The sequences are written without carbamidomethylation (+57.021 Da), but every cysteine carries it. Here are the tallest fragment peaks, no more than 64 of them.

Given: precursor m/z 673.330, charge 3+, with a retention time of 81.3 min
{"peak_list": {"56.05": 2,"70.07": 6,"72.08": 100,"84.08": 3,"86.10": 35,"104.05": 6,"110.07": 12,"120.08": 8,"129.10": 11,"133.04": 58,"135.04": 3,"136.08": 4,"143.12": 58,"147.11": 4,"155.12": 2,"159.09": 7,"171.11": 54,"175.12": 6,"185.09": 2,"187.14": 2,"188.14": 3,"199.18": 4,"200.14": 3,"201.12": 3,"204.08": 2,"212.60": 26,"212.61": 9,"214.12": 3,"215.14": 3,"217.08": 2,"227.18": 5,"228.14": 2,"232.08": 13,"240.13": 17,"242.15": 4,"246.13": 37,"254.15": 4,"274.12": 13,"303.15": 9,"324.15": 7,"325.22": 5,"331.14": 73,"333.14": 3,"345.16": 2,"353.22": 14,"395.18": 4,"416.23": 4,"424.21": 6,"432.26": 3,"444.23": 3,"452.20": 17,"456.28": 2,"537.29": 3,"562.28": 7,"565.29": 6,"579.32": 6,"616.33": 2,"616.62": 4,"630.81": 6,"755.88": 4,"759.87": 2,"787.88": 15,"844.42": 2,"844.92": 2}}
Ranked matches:
  VACIGAWHPSNVM(ox)FSVAR - 90%
Modifications: oxidation on M13; Elemental formula: C89H136N26O24S2; Theoretical neutral mass: 2016.9662 Da; Explained intensity: 79%; Bonds covered: 8 of 17; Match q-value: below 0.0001; Species: Cryptococcus neoformans; Precursor neutral mass: 2016.968 Da
Fragment assignments: 72.08 imm V | 331.14 b3 | 143.12 a2 | 133.04 imm C(cam) | 171.11 b2 | 246.13 internal CI-CO | 86.10 imm L/I | 452.20 internal GAWH | 787.88 y14++ | 274.12 internal CI | 232.08 internal AC | 110.07 imm H | 303.15 a3 | 120.08 imm F | 159.09 imm W | 324.15 internal WH | 562.28 y10++ | 70.07 imm P | 579.32 y5 | 175.12 y1 | 630.81 y11++ | 104.05 imm M | 755.88 y14-CH4SO++ | 416.23 a4 | 616.62 y16+++ | 395.18 internal AWH | 242.15 internal IGA | 432.26 y4 | 444.23 b4 | 214.12 internal NV | 844.92 y15++ isotope | 204.08 internal AC-CO | 345.16 internal ACI | 185.09 internal PS | 844.42 y15++

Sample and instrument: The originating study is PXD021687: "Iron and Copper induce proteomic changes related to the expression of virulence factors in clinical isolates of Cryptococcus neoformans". The biological source of the sample is Cryptococcus neoformans VNI. The sample: strain: clinical isolate 2807 (VNI); material: cytoplasmic protein extract of yeast cells; medium: minimal medium. Enzyme: trypsin. Measured on Q Exactive HF.